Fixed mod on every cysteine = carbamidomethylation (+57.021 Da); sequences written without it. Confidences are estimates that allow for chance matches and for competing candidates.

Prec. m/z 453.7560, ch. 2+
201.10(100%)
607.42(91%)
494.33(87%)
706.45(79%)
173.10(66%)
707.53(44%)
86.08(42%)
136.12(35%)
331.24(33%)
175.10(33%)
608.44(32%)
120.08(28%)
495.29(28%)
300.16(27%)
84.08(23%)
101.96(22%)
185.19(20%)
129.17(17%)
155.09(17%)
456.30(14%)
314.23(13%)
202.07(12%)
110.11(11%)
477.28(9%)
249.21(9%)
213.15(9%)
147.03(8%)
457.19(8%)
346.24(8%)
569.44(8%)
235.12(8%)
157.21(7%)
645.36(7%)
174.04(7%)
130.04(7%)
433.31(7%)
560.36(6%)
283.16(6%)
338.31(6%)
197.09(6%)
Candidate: AEVLYGVR (prob. 0.99)
Mods: none; Molecular formula: C41H67N11O12; Calculated mass: 905.4971 Da; Error: +0.4 ppm; Matched intensity: 73%; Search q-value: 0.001; Organism: Toxoplasma gondii; Observed mass: 905.497 Da; Residues whose order the peaks leave open: A1-E2, G6-V7
Fragment assignments: immonium L/I 86.08, immonium Y 136.12, y1-H2O 157.21, a2 173.10, y1 175.10, b2 201.10, b3-NH3 283.16, b3 300.16, y3-NH3 314.23, y3 331.24, y4-NH3 477.28, y4 494.33, y4 isotope 495.29, y5 607.42, y5 isotope 608.44, y6 706.45, y6 isotope 707.53

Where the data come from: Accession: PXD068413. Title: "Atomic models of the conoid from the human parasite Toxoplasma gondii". The specimen is from Toxoplasma gondii. The protease used was trypsin. The mass spectrometer was Orbitrap Eclipse. Fragment masses are of low resolution, good to about 0.5 m/z.